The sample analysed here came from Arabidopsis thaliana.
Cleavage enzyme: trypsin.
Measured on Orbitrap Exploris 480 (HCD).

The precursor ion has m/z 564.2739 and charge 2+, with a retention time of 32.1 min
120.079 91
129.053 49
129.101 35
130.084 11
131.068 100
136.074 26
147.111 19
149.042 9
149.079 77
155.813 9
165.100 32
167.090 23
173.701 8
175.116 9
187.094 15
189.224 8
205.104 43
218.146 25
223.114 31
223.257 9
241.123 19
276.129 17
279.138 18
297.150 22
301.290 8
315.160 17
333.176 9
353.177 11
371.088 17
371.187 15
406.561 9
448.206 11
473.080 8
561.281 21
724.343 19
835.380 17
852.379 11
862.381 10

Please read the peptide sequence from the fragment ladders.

Precursor (2+) at m/z 564.2739: neutral mass 1126.533 Da.

y ladder as read from the C-terminus, with water plus a proton (19.018) as the base:
y1 147.111: +128.093 = K
y2 218.146: +71.035 = A
y3 333.176: +115.030 = D
y4 448.206: +115.030 = D
y5 561.281: +113.075 = L/I
y6 724.343: +163.062 = Y
Whole peptide (MH+) minus the last y ion: 403.20 = a gap of unknown composition

From these steps alone: [403.20]YLDDAK. L is written for L/I.

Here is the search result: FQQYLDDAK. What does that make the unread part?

Gap 403.20 -> FQQ (403.186)
Total: 1126.529 Da calculated, 1126.533 Da from the precursor.

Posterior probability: 0.99
Ions assigned:
F immonium	120.079
y1-H2O	129.101
Y immonium	136.074
y2	218.146
y5	561.281
y6	724.343
y1	147.111
b2	276.129
y3-H2O	315.160
y7-NH3	835.380
y1-NH3	130.084
y4	448.206
y3	333.176